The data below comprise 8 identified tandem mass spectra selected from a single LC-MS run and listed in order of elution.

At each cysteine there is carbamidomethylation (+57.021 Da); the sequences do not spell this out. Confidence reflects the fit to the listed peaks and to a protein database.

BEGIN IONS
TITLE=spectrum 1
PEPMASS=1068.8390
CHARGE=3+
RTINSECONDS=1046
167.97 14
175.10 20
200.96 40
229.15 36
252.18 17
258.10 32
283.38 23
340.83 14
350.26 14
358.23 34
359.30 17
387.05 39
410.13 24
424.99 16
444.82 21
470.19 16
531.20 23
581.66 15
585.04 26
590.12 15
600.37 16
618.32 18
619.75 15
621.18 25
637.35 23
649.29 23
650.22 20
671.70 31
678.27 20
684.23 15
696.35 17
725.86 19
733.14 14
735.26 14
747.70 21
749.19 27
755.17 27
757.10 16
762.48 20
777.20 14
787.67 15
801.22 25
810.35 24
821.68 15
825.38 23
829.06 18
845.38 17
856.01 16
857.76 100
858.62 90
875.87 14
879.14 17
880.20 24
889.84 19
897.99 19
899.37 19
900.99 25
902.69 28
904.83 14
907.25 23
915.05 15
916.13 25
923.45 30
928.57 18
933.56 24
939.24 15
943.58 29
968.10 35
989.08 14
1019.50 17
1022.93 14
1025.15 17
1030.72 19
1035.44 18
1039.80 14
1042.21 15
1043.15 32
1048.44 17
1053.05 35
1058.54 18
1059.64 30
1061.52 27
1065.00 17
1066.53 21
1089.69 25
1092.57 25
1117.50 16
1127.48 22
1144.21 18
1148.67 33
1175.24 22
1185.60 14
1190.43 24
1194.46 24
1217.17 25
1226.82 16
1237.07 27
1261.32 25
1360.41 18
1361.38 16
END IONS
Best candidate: VEEQPTATEDATDKAQATGNDEDAKDLITK, probability 90%
Ion assignments:
| m/z | ion |
|---|---|
| 200.96 | a_2 |
| 229.15 | b_2 |
| 358.23 | b_3 |
| 684.23 | b_6 |
| 755.17 | b_7 |
| 845.38 | y_16++ |
| 857.76 | b_16++ |
| 1053.05 | y_20++ |
| 1175.24 | y_22++ |
| 1261.32 | y_24++ or y_11 |
| 1360.41 | y_26++ |

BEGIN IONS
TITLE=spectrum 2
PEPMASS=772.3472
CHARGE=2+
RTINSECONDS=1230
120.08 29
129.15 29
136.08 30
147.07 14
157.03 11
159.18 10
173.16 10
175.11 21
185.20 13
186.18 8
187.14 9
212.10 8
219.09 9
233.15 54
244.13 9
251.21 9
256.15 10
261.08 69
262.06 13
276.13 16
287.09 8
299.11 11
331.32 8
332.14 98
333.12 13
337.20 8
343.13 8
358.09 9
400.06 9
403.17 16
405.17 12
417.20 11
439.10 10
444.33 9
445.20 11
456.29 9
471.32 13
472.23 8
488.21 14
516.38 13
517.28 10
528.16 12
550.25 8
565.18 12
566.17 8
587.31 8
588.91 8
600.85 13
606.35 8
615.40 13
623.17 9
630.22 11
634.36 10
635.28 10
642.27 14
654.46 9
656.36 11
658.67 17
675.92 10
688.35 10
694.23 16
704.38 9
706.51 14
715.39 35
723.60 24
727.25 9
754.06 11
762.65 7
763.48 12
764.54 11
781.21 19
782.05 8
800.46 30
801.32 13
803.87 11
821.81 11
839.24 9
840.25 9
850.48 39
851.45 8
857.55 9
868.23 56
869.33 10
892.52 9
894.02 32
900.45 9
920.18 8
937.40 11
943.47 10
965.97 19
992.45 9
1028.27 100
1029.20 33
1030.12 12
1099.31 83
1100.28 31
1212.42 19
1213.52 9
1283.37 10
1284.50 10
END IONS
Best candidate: LFALACSSECETR, probability 99%
Ion assignments:
| m/z | ion |
|---|---|
| 120.08 | immonium F |
| 157.03 | y_1-H2O |
| 175.11 | y_1 |
| 233.15 | a_2 |
| 261.08 | b_2 |
| 276.13 | y_2 |
| 332.14 | b_3 |
| 405.17 | y_3 |
| 417.20 | a_4 |
| 445.20 | b_4 |
| 488.21 | a_5 |
| 516.38 | b_5 |
| 550.25 | y_9++ |
| 565.18 | y_4 |
| 642.27 | y_11++ |
| 694.23 | y_5 |
| 763.48 | prec-H2O++ |
| 781.21 | y_6 |
| 782.05 | y_6 isotope |
| 850.48 | b_8 |
| 851.45 | b_8 isotope |
| 868.23 | y_7 |
| 869.33 | y_7 isotope |
| 1028.27 | y_8 |
| 1029.20 | y_8 isotope |
| 1099.31 | y_9 |
| 1100.28 | y_9 isotope |
| 1212.42 | y_10 |
| 1213.52 | y_10 isotope |
| 1283.37 | y_11 |
| 1284.50 | y_11 isotope |

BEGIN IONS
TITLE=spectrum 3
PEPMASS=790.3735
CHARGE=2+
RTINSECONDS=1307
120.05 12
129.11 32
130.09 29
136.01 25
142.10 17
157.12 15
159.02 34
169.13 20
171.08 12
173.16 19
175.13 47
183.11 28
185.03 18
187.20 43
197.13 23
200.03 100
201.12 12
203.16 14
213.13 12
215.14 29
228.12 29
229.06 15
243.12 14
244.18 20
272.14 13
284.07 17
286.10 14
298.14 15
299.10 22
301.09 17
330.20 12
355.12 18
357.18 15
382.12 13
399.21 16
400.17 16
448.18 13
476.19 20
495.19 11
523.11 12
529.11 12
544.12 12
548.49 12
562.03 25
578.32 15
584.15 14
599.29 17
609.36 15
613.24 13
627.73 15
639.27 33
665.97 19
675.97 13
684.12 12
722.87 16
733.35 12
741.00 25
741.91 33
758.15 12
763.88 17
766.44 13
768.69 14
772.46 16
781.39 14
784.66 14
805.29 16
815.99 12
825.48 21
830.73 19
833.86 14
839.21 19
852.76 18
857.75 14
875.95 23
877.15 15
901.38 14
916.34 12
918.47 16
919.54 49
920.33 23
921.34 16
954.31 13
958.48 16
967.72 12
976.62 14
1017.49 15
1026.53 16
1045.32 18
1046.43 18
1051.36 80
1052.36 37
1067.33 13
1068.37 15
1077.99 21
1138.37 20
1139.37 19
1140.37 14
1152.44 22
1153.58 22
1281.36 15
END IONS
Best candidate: AQVETPDTVYWDR, probability 99%
Ion assignments:
| m/z | ion |
|---|---|
| 136.01 | immonium Y |
| 159.02 | immonium W |
| 175.13 | y_1 |
| 183.11 | b_2-NH3 |
| 200.03 | b_2 |
| 299.10 | b_3 |
| 476.19 | y_3 |
| 529.11 | b_5 |
| 639.27 | y_4 |
| 781.39 | prec-H2O++ |
| 839.21 | y_6 |
| 954.31 | y_7 |
| 1051.36 | y_8 |
| 1052.36 | y_8 isotope |
| 1152.44 | y_9 |

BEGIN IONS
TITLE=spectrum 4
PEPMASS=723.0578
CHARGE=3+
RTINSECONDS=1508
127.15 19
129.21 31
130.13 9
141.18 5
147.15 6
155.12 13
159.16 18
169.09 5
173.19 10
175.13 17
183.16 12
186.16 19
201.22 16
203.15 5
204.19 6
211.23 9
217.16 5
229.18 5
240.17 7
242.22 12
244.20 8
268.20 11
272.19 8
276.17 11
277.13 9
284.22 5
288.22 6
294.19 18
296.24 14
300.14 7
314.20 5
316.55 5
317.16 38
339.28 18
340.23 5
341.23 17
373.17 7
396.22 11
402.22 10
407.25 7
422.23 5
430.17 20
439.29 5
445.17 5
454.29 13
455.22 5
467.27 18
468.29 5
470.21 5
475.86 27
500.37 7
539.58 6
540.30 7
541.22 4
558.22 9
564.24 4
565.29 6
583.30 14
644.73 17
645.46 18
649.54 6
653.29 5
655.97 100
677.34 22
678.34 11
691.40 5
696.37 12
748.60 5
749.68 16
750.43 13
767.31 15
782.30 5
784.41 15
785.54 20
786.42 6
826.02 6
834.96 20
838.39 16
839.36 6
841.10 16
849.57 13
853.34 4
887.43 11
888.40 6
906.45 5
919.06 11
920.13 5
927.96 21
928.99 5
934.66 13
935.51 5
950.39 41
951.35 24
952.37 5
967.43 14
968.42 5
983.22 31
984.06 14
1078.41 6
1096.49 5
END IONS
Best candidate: AMPGIQAPIPLKPAEGSSFAGK, probability 99%
Ion assignments:
| m/z | ion |
|---|---|
| 129.21 | y_1-H2O |
| 147.15 | y_1 |
| 175.13 | a_2 |
| 186.16 | y_2-H2O |
| 203.15 | b_2 |
| 204.19 | y_2 |
| 272.19 | a_3 |
| 300.14 | b_3 |
| 422.23 | y_4 |
| 470.21 | b_5 |
| 475.86 | y_10++ |
| 644.73 | y_13++ |
| 653.29 | y_7 |
| 655.97 | y_20+++ |
| 782.30 | y_8 |
| 785.54 | y_16++ |
| 849.57 | y_17++ |
| 853.34 | y_9 |
| 934.66 | y_19++ |
| 950.39 | y_10 |
| 951.35 | y_10 isotope |
| 983.22 | y_20++ |
| 1078.41 | y_11 |

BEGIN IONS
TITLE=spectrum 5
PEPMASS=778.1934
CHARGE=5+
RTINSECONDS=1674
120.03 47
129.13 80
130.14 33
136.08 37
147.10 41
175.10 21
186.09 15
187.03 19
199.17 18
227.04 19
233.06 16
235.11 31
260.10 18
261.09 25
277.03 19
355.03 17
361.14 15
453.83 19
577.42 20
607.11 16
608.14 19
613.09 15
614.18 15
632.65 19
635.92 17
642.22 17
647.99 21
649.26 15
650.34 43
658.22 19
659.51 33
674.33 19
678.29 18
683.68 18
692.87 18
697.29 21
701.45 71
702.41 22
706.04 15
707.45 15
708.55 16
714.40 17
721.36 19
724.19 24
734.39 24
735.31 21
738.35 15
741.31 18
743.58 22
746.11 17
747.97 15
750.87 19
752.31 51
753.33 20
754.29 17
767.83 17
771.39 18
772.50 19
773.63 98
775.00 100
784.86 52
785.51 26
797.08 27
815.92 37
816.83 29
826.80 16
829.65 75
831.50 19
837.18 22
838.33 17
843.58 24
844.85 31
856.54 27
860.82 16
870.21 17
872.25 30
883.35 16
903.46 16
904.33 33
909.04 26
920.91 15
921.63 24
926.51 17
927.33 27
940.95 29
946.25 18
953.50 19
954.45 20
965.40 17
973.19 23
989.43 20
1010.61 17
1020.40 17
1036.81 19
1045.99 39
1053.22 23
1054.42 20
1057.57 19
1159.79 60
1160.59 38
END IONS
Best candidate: KFELPHPGMSYNPAPEDHQALIDQVVEREEGIIK, probability 98%
Ion assignments:
| m/z | ion |
|---|---|
| 120.03 | immonium F |
| 129.13 | y_1-H2O |
| 136.08 | immonium Y |
| 147.10 | y_1 |
| 260.10 | y_2 |
| 453.83 | b_8++ |
| 650.34 | y_11++ |
| 701.45 | b_12++ |
| 734.39 | b_6-H2O |
| 752.31 | b_6 |
| 753.33 | b_6 isotope |
| 773.63 | y_20+++ |
| 785.51 | b_14++ |
| 829.65 | y_22+++ |
| 831.50 | b_7-H2O |
| 1045.99 | y_28+++ |
| 1159.79 | y_20++ |

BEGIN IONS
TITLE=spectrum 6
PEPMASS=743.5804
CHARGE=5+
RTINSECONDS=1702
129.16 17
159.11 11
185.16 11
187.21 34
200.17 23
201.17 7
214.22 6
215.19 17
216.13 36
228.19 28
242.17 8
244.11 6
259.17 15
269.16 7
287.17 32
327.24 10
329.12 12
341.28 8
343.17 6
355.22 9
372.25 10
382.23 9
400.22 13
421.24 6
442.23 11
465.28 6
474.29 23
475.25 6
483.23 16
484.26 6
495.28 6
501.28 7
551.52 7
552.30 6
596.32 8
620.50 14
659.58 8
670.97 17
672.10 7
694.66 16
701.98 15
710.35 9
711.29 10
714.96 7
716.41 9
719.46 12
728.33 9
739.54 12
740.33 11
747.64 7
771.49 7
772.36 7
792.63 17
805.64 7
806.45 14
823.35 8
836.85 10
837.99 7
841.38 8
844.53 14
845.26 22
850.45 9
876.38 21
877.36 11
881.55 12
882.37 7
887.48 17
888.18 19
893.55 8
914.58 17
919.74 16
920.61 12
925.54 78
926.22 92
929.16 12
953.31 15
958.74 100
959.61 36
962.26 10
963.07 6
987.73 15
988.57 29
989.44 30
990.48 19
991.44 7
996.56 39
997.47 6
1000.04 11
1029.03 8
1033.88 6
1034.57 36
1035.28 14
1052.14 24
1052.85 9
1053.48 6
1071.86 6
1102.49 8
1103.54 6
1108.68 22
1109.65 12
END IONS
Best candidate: TGGALTLNLVNEDTVIKFEDNETHIICGGKPTTR, probability 99%
Ion assignments:
| m/z | ion |
|---|---|
| 159.11 | b_2 |
| 216.13 | b_3 |
| 259.17 | y_2-NH3 or a_4 |
| 269.16 | b_4-H2O |
| 287.17 | b_4 |
| 372.25 | a_5 |
| 382.23 | b_5-H2O |
| 400.22 | b_5 |
| 474.29 | y_4 |
| 475.25 | y_4 isotope |
| 483.23 | b_6-H2O |
| 484.26 | b_6-H2O isotope |
| 495.28 | y_9++ |
| 501.28 | b_6 |
| 596.32 | b_7-H2O |
| 620.50 | y_11++ |
| 670.97 | y_12++ |
| 716.41 | y_7 |
| 728.33 | b_8 |
| 792.63 | y_14++ |
| 876.38 | y_8 |
| 877.36 | y_8 isotope |
| 914.58 | y_16++ |
| 925.54 | y_24+++ |
| 958.74 | y_25+++ |
| 989.44 | y_9 |
| 990.48 | y_9 isotope |
| 996.56 | y_26+++ |
| 1034.57 | y_27+++ |
| 1052.14 | y_18++ |
| 1102.49 | y_10 |
| 1103.54 | y_10 isotope |
| 1108.68 | y_19++ |

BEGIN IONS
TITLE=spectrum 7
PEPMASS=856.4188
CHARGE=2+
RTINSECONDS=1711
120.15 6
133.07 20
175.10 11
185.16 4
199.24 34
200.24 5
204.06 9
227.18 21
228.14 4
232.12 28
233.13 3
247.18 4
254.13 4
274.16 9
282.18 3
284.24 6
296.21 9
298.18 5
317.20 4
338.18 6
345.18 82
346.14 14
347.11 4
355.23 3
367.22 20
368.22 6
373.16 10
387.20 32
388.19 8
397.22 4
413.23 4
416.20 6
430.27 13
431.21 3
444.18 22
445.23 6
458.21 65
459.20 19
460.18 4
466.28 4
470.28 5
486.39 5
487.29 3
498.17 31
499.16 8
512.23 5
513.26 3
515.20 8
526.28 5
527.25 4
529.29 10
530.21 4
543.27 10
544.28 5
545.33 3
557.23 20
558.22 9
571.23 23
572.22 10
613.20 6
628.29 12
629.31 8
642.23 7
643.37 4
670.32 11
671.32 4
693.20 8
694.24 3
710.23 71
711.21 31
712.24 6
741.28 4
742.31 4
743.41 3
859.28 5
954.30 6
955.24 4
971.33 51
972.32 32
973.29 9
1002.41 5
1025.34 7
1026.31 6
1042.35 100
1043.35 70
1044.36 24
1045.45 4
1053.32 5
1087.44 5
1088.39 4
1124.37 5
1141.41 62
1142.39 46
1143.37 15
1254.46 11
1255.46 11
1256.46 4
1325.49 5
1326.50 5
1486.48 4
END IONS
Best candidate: IICALVANFPDCYR, probability 99%
Ion assignments:
| m/z | ion |
|---|---|
| 120.15 | immonium F |
| 175.10 | y_1 |
| 199.24 | a_2 |
| 227.18 | b_2 |
| 338.18 | y_2 |
| 387.20 | b_3 |
| 388.19 | b_3 isotope |
| 430.27 | a_4 |
| 458.21 | b_4 |
| 459.20 | b_4 isotope |
| 498.17 | y_3 |
| 499.16 | y_3 isotope |
| 543.27 | a_5 |
| 571.23 | b_5 |
| 572.22 | b_5 isotope |
| 613.20 | y_4 |
| 628.29 | y_10++ |
| 670.32 | b_6 |
| 671.32 | b_6 isotope |
| 693.20 | y_5-NH3 |
| 694.24 | y_5-NH3 isotope |
| 710.23 | y_5 |
| 711.21 | y_5 isotope |
| 741.28 | b_7 |
| 954.30 | y_7-NH3 |
| 955.24 | y_7-NH3 isotope |
| 971.33 | y_7 |
| 972.32 | y_7 isotope |
| 1002.41 | b_9 |
| 1025.34 | y_8-NH3 |
| 1026.31 | y_8-NH3 isotope |
| 1042.35 | y_8 |
| 1043.35 | y_8 isotope |
| 1124.37 | y_9-NH3 |
| 1141.41 | y_9 |
| 1142.39 | y_9 isotope |
| 1254.46 | y_10 |
| 1255.46 | y_10 isotope |
| 1325.49 | y_11 |

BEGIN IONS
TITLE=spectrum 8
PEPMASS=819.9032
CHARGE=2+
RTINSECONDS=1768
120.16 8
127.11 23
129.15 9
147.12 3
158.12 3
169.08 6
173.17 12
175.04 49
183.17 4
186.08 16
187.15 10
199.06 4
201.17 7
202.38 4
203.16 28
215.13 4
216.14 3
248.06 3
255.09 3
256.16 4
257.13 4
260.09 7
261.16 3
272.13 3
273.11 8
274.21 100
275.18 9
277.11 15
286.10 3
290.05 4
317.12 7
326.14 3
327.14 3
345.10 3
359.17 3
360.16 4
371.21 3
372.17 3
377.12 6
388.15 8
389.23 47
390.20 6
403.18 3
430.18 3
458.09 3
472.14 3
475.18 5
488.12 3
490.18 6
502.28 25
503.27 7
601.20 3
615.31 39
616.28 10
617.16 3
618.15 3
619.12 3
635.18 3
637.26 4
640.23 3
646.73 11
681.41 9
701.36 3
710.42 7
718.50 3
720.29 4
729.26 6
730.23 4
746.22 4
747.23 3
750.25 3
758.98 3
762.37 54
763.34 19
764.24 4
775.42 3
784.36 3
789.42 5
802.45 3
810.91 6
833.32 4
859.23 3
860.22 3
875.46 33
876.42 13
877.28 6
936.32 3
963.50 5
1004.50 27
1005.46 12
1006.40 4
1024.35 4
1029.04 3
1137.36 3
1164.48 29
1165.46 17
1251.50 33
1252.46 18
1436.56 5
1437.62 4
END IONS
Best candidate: AMGQSCELFLIDVR, probability 99%
Ion assignments:
| m/z | ion |
|---|---|
| 120.16 | immonium F |
| 158.12 | y_1-NH3 |
| 175.04 | y_1 or a_2 |
| 203.16 | b_2 |
| 256.16 | y_2-H2O |
| 260.09 | b_3 |
| 274.21 | y_2 |
| 360.16 | a_4 |
| 372.17 | y_3-NH3 |
| 388.15 | b_4 |
| 389.23 | y_3 |
| 390.20 | y_3 isotope |
| 458.09 | b_5-NH3 |
| 475.18 | b_5 |
| 502.28 | y_4 |
| 503.27 | y_4 isotope |
| 615.31 | y_5 |
| 616.28 | y_5 isotope |
| 635.18 | b_6 |
| 681.41 | y_11-H2O++ |
| 746.22 | b_7-H2O |
| 762.37 | y_6 |
| 763.34 | y_6 isotope |
| 764.24 | b_7 |
| 784.36 | y_13++ |
| 859.23 | b_8-H2O |
| 875.46 | y_7 |
| 876.42 | y_7 isotope |
| 1004.50 | y_8 |
| 1005.46 | y_8 isotope |
| 1024.35 | b_9 |
| 1137.36 | b_10 |
| 1164.48 | y_9 |
| 1165.46 | y_9 isotope |
| 1251.50 | y_10 |
| 1252.46 | y_10 isotope |

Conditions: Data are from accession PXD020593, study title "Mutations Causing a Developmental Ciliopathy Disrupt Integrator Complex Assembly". Species in the dataset: Drosophila melanogaster and Homo sapiens. Recorded for this sample: strain: S2. Protease: trypsin. The instrument was Orbitrap Fusion. The fragment scans are low resolution (about ±0.5 m/z).